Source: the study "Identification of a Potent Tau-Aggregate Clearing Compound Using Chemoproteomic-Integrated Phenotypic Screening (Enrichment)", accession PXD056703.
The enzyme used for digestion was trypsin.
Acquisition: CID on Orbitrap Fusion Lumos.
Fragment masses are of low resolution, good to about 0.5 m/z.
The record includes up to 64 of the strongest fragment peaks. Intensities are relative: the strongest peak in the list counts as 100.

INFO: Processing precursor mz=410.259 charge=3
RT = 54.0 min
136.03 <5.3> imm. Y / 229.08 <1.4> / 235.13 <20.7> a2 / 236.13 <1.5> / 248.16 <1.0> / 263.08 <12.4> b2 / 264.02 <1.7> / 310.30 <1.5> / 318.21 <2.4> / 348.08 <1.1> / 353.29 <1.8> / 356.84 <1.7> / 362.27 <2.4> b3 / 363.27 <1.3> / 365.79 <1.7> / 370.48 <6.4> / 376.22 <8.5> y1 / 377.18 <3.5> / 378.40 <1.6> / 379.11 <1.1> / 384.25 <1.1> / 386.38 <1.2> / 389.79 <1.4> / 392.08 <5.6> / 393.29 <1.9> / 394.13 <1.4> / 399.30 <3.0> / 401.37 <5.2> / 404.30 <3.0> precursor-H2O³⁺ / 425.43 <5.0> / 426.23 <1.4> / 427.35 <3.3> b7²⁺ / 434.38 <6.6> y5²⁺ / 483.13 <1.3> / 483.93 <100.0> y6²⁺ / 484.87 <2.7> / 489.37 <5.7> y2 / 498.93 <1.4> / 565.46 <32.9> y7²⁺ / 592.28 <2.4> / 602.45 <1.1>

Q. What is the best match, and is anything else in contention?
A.
#1 VYVQHLLK[TMT6plex] - very strong, 99%